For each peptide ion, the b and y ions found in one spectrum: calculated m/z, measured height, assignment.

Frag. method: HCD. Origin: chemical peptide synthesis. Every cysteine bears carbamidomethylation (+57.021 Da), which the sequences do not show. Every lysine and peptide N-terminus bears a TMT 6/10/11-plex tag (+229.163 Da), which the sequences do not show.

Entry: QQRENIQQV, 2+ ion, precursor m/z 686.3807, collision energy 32
118.086 / 1 <y1>; 246.145 / 14 <y2>; 358.229 / 11 <b1>; 374.203 / 6 <y3>; 386.219 / 7 <b4(2+)>
443.241 / 14 <b5(2+)>; 443.741 / 3 <y7(2+)>; 486.287 / 12 <b2>; 499.783 / 13 <b6(2+)>; 563.812 / 70 <b7(2+)>
627.841 / 100 <b8(2+)>; 642.388 / 2 <b3>; 771.431 / 5 <b4>; 885.474 / 5 <b5>; 886.474 / 5 <y7>
998.558 / 11 <b6>; 1014.533 / 8 <y8>; 1126.617 / 16 <b7>

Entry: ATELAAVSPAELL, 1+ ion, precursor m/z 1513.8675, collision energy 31
301.207 / 6 <b1>; 402.255 / 5 <b2>; 531.298 / 25 <b3>; 542.318 / 7 <y5>; 629.350 / 3 <y6>
644.382 / 32 <b4>; 715.419 / 61 <b5>; 786.456 / 100 <b6>; 885.524 / 81 <b7>; 972.556 / 59 <b8>
1140.646 / 4 <b10>; 1269.689 / 10 <b11>; 1382.773 / 6 <b12>

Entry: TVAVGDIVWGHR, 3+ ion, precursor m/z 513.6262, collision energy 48
175.119 / 49 <y1>; 185.103 / 1 <y3(2+)>; 312.178 / 7 <y2>; 331.218 / 48 <b1>; 369.199 / 30 <y3>
430.286 / 67 <b2>; 501.323 / 100 <b3>; 555.279 / 42 <y4>; 600.392 / 18 <b4>; 654.347 / 16 <y5>
657.413 / 11 <b5>; 767.431 / 3 <y6>; 772.440 / 63 <b6>; 882.458 / 1 <y7>; 885.524 / 2 <b7>
939.480 / 2 <y8>

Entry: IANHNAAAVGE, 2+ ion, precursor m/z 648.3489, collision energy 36
148.060 / 2 <y1>; 205.082 / 5 <y2>; 304.150 / 2 <y3>; 390.222 / 64 <b5(2+)>; 414.291 / 1 <b2>
425.740 / 100 <b6(2+)>; 461.259 / 92 <b7(2+)>; 496.777 / 50 <b8(2+)>; 528.334 / 7 <b3>; 546.312 / 2 <b9(2+)>
574.822 / 1 <b10(2+)>; 665.393 / 8 <b4>; 779.436 / 3 <b5>; 850.473 / 4 <b6>; 921.510 / 2 <b7>
992.547 / 2 <b8>

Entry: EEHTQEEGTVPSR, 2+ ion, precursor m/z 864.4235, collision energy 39
175.119 / 35 <y1>; 262.151 / 3 <y2>; 359.213 / 100 <b1>; 458.272 / 12 <y4>; 488.255 / 63 <b2>
492.235 / 12 <b6(2+)>; 556.757 / 11 <b7(2+)>; 559.320 / 3 <y5>; 585.267 / 14 <b8(2+)>; 616.341 / 49 <y6>
620.799 / 2 <y11(2+)>; 625.314 / 33 <b3>; 635.791 / 5 <b9(2+)>; 685.325 / 4 <b10(2+)>; 726.362 / 16 <b4>
745.384 / 24 <y7>; 854.421 / 14 <b5>; 874.427 / 13 <y8>; 983.463 / 17 <b6>; 1002.485 / 9 <y9>
1103.533 / 21 <y10>; 1112.506 / 10 <b7>; 1169.527 / 5 <b8>; 1240.592 / 15 <y11>; 1270.575 / 6 <b9>
1369.643 / 13 <b10>

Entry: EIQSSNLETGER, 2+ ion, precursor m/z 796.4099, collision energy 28
175.119 / 79 <y1>; 359.213 / 100 <b1>; 361.183 / 12 <y3>; 462.231 / 89 <y4>; 472.297 / 57 <b2>
591.273 / 9 <y5>; 600.355 / 45 <b3>; 687.387 / 19 <b4>; 704.357 / 8 <y6>; 818.400 / 8 <y7>
888.462 / 28 <b6>; 905.432 / 19 <y8>; 992.464 / 35 <y9>; 1001.547 / 19 <b7>; 1120.523 / 30 <y10>
1130.589 / 49 <b8>; 1231.637 / 10 <b9>; 1233.607 / 43 <y11>; 1417.701 / 12 <b11>

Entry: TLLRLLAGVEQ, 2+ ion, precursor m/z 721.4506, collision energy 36
147.076 / 100 <y1>; 276.119 / 33 <y2>; 331.218 / 43 <b1>; 375.187 / 8 <y3>; 413.789 / 10 <b5(2+)>
432.209 / 6 <y4>; 444.302 / 24 <b2>; 470.331 / 16 <b6(2+)>; 503.246 / 9 <y5>; 505.850 / 15 <b7(2+)>
534.361 / 35 <b8(2+)>; 557.386 / 23 <b3>; 583.895 / 29 <b9(2+)>; 648.416 / 32 <b10(2+)>; 939.655 / 5 <b6>
998.599 / 5 <y9>; 1010.692 / 6 <b7>; 1067.714 / 13 <b8>; 1111.683 / 10 <y10>; 1166.782 / 6 <b9>

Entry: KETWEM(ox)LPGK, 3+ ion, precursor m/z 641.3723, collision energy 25
265.679 / 15 <y3(2+)>; 530.350 / 100 <y3>; 566.824 / 31 <b5(2+)>; 640.341 / 38 <b6(2+)>; 643.434 / 8 <y4>
696.883 / 85 <b7(2+)>

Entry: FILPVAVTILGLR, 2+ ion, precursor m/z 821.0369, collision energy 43
175.119 / 79 <y1>; 288.203 / 6 <y2>; 345.224 / 4 <y3>; 377.239 / 100 <b1>; 490.323 / 59 <b2>
571.393 / 4 <y5>; 603.407 / 43 <b3>; 771.509 / 4 <y7>; 799.528 / 8 <b5>; 842.546 / 5 <y8>
870.565 / 12 <b6>; 941.614 / 4 <y9>; 969.633 / 6 <b7>; 1038.667 / 36 <y10>; 1070.681 / 4 <b8>
1151.751 / 17 <y11>; 1264.835 / 9 <y12>

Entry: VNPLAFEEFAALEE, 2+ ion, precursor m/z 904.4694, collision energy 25
148.060 / 10 <y1>; 277.103 / 30 <y2>; 329.239 / 5 <b1>; 390.187 / 35 <y3>; 443.282 / 25 <b2>
461.224 / 25 <y4>; 532.261 / 15 <y5>; 653.418 / 35 <b4>; 724.456 / 100 <b5>; 808.372 / 5 <y7>
871.524 / 80 <b6>; 937.415 / 5 <y8>; 1000.567 / 30 <b7>; 1129.609 / 70 <b8>; 1276.677 / 25 <b9>
1347.715 / 35 <b10>; 1418.752 / 40 <b11>; 1531.836 / 10 <b12>

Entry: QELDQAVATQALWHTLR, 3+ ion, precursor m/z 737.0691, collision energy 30
175.119 / 24 <y1>; 288.203 / 4 <y2>; 356.698 / 4 <y5(2+)>; 389.251 / 16 <y3>; 448.759 / 4 <y7(2+)>
487.271 / 20 <b2>; 526.310 / 36 <y4>; 563.312 / 8 <y9(2+)>; 598.830 / 8 <y10(2+)>; 600.355 / 20 <b3>
712.389 / 48 <y5>; 715.382 / 44 <b4>; 825.473 / 40 <y6>; 843.441 / 52 <b5>; 896.510 / 52 <y7>
914.478 / 100 <b6>; 1013.547 / 32 <b7>; 1024.569 / 32 <y8>; 1084.584 / 24 <b8>; 1125.616 / 44 <y9>
1185.631 / 8 <b9>; 1196.653 / 56 <y10>; 1295.722 / 12 <y11>

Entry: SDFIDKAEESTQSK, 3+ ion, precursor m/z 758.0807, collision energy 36
317.202 / 13 <b1>; 376.276 / 30 <y1>; 432.229 / 68 <b2>; 463.308 / 29 <y2>; 579.298 / 16 <b3>
582.837 / 19 <b6(2+)>; 591.366 / 16 <y3>; 618.355 / 17 <b7(2+)>; 682.877 / 32 <b8(2+)>; 692.414 / 26 <y4>
733.417 / 100 <y9(2+)>; 747.398 / 29 <b9(2+)>; 779.446 / 27 <y5>; 790.914 / 24 <b10(2+)>; 807.409 / 73 <b5>
841.438 / 7 <b11(2+)>; 847.472 / 10 <y11(2+)>; 905.467 / 15 <b12(2+)>; 908.489 / 23 <y6>; 921.006 / 31 <y12(2+)>
948.983 / 7 <b13(2+)>; 978.520 / 11 <y13(2+)>; 1037.531 / 19 <y7>; 1108.568 / 18 <y8>; 1164.667 / 3 <b6>
1364.746 / 3 <b8>; 1580.853 / 2 <y10>